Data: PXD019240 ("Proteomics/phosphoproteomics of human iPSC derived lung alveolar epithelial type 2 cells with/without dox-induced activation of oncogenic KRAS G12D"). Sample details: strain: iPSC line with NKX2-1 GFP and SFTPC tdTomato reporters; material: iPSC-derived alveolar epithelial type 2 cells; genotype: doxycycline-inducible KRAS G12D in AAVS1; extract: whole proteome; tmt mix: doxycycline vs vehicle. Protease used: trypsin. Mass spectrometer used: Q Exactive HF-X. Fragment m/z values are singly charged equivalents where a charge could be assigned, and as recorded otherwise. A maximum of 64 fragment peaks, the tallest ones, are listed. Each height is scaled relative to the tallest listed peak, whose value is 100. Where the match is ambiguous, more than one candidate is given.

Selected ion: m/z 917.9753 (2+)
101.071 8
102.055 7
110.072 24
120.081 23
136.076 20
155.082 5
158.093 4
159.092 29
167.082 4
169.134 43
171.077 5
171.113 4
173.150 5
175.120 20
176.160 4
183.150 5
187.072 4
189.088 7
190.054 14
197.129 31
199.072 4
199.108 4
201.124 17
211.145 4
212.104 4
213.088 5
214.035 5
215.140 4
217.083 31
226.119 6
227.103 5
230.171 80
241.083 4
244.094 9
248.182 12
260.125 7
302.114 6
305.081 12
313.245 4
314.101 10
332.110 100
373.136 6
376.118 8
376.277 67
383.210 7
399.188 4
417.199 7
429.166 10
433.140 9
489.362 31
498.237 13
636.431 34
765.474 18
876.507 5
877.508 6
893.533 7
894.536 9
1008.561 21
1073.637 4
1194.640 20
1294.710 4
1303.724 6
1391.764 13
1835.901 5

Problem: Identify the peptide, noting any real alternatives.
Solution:
- TDDIPVWDQEFLK[+229.1629] 0.99

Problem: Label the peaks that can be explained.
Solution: b3 at 332.11 | intact tag at 230.17 | y1 at 376.28 | int. PV-CO at 169.13 | y3 at 636.43 | int. PV at 197.13 | y2 at 489.36 | b2 at 217.08 | Imm-W at 159.09 | Imm-F at 120.08 | y6 at 1008.56 | y7 at 1194.64 | y4 at 765.47 | int. PVWD at 498.24 | b3-H2O at 314.10 | int. DQ at 244.09 | Imm-Q at 101.07 | y5 at 893.53 | Imm-E at 102.06 | int. PVW at 383.21 | a2 at 189.09 | int. WD at 302.11 | int. DQE at 373.14 | y5-NH3 M+1 at 877.51 | int. IP-CO at 183.15 | y5-NH3 at 876.51 | b2-H2O at 199.07 | int. IP at 211.15